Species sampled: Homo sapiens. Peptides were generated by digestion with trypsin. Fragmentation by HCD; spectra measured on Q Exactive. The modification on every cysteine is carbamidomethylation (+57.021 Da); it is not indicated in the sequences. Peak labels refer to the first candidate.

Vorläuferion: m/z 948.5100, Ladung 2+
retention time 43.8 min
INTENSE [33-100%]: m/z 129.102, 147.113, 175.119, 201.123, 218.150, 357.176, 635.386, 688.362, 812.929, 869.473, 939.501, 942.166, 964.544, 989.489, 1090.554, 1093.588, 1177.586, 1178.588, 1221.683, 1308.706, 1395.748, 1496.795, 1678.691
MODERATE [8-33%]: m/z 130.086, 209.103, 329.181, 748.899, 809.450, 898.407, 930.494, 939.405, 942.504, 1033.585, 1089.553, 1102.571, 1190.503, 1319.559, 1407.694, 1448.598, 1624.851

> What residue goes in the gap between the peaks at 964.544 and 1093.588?
Observed difference: 129.044. Matching residue: glutamate (E). Residue mass: 129.043.

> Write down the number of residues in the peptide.
Length: 18 residues.

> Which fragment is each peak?
175.12 (y(1)), 635.39 (y(5)), 964.54 (y(8)), 1093.59 (y(9)), 1221.68 (y(10)), 1308.71 (y(11)), 1395.75 (y(12)), 1496.80 (y(13)), 748.90 (y(13)(2+)), 1624.85 (y(15)), 812.93 (y(15)(2+)), 869.47 (y(16)(2+)), 329.18 (b(4)), 939.50 (p-H2O(2+)), 201.12 (internal-SI)

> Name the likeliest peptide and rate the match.
ASIGATSSKETLDILYAR 0.99

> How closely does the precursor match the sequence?
theoretical_mz=948.5073; error=+2.9 ppm.

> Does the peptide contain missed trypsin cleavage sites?
Yes, 1; the enzyme did not cut after K9.